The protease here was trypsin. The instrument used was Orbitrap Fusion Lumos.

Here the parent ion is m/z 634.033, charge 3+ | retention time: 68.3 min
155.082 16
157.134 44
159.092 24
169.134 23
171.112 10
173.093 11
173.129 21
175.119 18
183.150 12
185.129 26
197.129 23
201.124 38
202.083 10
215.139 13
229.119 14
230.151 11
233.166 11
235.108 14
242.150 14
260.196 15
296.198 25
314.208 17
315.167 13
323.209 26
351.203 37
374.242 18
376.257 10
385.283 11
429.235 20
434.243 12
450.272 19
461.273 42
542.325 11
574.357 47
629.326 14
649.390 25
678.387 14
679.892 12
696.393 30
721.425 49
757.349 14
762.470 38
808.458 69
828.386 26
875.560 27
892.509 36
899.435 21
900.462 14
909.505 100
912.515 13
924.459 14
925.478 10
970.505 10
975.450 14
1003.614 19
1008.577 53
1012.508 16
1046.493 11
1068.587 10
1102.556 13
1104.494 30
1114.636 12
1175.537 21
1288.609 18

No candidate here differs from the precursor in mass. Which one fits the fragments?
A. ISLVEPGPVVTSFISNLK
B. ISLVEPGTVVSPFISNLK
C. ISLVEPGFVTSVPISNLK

Option A: ISLVEPGPVVTSFISNLK. b and y ions that find a matching peak: 14 for A, 10 for B and 9 for C.

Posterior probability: 0.99
Identified fragments: 260.196 is y2, 374.242 is y3, 461.273 is y4, 574.357 is y5, 721.425 is y6, 808.458 is y7, 909.505 is y8, 1008.577 is y9, 679.892 is y13^2+, 201.124 is b2, 314.208 is b3, 542.325 is b5, 696.393 is b7, 892.509 is b9, 296.198 is b3-H2O, 678.387 is b7-H2O, 173.129 is a2, 155.082 is int. PG, 169.134 is int. PV-CO, 197.129 is int. PV, 202.083 is int. SN, 229.119 is int. VE, 235.108 is int. SF, 315.167 is int. ISN, 351.203 is int. PGPV, 429.235 is int. SLVE, 450.272 is int. PGPVV